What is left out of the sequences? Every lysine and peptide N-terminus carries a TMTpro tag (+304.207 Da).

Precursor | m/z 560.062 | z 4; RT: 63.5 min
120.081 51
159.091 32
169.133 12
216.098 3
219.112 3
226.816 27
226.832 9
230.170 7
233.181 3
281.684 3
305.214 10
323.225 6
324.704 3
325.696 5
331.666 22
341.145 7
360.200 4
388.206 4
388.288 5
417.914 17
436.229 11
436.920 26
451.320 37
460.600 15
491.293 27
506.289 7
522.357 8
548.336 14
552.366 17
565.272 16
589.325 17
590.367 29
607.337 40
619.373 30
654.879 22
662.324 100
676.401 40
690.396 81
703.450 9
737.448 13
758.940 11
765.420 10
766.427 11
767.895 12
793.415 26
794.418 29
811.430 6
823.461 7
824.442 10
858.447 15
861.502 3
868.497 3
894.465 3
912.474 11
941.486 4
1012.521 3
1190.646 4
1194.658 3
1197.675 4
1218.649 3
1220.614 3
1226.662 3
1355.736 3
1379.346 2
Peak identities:
y5: 662.324
b10^2: 690.396
immonium F: 120.081
immonium W: 159.091
b2: 590.367
b1: 491.293
b9^3: 436.920
y5^2: 331.666
b9^2: 654.879
b8^3: 417.914
y4: 565.272
y7: 858.447
b10^3: 460.600
y14^2: 767.895
y3: 436.229
tag ion: 305.214
y15^2: 824.442
b3: 703.450
int. PEN: 341.145
y11: 1220.614
Suggested sequence: WVLASRPHGAPVPENFR (confidence 99%)
Calculated mass: 2236.2190 Da
Share of listed intensity explained: 52%
Observed mass: 2236.219 Da
Residues whose order the peaks leave open: A4-R6, P7-H8, P11-V12, N15-R17

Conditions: Proteins were cut into peptides with trypsin. Which instrument? Orbitrap Fusion Lumos.